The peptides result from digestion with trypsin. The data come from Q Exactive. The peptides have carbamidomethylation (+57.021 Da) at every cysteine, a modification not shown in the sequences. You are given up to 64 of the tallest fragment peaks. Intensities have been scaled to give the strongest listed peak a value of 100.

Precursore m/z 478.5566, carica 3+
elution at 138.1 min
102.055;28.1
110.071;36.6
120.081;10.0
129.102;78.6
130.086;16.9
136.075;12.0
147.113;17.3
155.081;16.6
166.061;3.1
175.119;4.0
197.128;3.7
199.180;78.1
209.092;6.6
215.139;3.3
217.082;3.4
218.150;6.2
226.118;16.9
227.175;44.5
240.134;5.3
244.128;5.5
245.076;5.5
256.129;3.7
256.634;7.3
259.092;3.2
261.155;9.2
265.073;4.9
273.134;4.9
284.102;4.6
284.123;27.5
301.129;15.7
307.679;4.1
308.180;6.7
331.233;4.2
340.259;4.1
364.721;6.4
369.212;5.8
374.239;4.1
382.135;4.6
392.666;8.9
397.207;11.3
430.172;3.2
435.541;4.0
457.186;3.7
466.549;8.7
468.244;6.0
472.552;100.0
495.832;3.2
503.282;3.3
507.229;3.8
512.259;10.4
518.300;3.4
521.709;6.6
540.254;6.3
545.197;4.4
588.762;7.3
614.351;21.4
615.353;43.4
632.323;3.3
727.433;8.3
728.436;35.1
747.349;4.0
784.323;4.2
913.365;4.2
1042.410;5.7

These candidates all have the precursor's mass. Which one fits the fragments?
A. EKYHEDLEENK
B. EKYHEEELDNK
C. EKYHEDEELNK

C
b and y ions that find a matching peak: 6 for A, 5 for B and 8 for C.

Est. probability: 99%
Annotated peaks:
147.113 → y1 +K
261.155 → y2 +N
374.239 → y3 +L
503.282 → y4 +E
632.323 → y5 +E
747.349 → y6 +D
507.229 → y8++ +HE
588.762 → y9++ +Y
435.541 → y10+++ +K
129.102 → y1-H2O
130.086 → y1-NH3
244.128 → y2-NH3
240.134 → b2-H2O
540.254 → b4-H2O
784.323 → b6-H2O
392.666 → b6-H2O++
913.365 → b7-H2O
457.186 → b7-H2O++
1042.410 → b8-H2O
521.709 → b8-H2O++
102.055 → a1
472.552 → parent-H2O+++
382.135 → internal HED
430.172 → internal YHE
545.197 → internal YHED
110.071 → imm(H)
136.075 → imm(Y)